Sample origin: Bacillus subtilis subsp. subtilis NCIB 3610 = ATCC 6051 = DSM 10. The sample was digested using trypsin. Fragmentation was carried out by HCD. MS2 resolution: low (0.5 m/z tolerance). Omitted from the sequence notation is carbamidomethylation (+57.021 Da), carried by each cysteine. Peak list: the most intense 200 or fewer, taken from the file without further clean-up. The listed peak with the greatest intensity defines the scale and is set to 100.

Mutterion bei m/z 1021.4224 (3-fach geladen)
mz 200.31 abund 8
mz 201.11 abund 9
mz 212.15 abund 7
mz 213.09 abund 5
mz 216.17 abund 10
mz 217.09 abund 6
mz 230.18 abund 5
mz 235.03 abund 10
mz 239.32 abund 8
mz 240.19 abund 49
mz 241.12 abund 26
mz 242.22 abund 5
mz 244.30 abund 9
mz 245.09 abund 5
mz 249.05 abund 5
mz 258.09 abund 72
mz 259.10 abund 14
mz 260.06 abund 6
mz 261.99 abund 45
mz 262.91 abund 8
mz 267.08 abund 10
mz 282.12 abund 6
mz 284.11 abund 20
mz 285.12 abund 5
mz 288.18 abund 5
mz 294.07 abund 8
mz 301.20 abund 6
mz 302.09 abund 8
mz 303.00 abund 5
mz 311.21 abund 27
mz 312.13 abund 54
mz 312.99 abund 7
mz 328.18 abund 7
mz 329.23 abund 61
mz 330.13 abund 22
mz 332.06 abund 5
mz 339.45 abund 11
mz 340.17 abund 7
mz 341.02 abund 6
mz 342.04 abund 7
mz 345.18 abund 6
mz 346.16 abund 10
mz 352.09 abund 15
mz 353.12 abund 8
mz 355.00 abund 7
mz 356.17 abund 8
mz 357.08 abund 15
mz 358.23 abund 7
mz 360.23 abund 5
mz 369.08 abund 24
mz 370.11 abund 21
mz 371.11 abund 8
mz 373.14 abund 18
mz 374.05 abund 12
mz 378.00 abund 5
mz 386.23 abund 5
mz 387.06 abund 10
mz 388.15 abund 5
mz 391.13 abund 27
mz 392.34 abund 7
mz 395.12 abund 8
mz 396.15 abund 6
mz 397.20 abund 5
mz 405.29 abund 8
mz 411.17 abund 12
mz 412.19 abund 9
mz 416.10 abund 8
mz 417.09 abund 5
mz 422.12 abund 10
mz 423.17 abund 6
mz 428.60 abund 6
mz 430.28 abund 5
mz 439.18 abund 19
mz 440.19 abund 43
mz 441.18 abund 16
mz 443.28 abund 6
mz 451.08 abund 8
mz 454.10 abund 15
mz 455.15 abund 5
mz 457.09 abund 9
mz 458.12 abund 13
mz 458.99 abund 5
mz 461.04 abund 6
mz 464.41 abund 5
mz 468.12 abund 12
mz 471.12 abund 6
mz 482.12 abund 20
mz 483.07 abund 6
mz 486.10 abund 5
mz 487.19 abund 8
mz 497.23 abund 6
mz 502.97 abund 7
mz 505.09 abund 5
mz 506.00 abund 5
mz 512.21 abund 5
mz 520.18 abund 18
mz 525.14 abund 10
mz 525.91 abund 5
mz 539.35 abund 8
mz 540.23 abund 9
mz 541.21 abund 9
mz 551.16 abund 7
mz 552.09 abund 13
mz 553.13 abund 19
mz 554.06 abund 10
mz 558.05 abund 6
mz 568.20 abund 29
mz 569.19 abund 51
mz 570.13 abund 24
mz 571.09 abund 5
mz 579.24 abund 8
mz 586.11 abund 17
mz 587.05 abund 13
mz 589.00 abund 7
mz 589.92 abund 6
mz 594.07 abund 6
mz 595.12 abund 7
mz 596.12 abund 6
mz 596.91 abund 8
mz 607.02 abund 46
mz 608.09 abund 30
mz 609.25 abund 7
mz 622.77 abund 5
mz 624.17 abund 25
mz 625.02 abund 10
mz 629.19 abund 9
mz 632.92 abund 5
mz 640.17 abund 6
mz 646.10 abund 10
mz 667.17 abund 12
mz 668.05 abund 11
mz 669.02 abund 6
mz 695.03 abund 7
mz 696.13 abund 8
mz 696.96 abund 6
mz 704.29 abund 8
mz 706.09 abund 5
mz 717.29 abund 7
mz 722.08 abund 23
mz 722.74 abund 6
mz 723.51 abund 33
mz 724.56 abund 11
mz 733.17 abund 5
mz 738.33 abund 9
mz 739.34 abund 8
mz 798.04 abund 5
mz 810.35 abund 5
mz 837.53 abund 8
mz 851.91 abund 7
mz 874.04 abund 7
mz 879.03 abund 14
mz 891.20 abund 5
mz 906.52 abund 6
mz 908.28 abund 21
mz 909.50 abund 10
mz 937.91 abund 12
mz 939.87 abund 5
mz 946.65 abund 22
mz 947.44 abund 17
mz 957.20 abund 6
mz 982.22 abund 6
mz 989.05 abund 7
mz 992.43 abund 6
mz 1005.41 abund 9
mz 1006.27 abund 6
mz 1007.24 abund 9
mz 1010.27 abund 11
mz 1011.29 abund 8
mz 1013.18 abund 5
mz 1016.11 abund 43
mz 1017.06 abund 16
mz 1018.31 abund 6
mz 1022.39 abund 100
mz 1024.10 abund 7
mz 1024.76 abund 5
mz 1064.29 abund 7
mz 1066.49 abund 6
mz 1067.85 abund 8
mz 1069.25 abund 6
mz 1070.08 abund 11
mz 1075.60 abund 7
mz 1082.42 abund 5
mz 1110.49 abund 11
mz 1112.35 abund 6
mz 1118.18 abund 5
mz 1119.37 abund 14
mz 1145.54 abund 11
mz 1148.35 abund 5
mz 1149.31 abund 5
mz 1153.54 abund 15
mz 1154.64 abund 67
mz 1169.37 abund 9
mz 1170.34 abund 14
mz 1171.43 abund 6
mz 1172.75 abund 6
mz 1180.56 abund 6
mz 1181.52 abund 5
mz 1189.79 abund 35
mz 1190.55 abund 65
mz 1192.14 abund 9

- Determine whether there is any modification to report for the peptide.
  No reportable modification.

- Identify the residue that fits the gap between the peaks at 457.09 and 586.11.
  The separation is 129.02, consistent with glutamate (E) at residue mass 129.04.

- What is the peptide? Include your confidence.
  QAEQEVAASQEHPDEDEFNWDSEEDK
How sure: 90%
Not ruled out: QEAQEVAASQEHPDEDEFNWDSEEDK (prob. 5%)

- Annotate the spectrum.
  y2 261.99
y3 391.13
y4 520.18
y5 607.02
y6 722.08
y7 908.28
y9 1169.37
y20^2 1189.79
b3 329.23
b4 457.09
b5 586.11
b8-17 810.35

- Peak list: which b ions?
  b3, b4 and b5.

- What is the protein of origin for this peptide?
  Stage II sporulation protein B (spoIIB, P37575), residues 52 to 77.

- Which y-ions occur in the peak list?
  y2, y3, y4, y5, y6, y7, y9 and y20.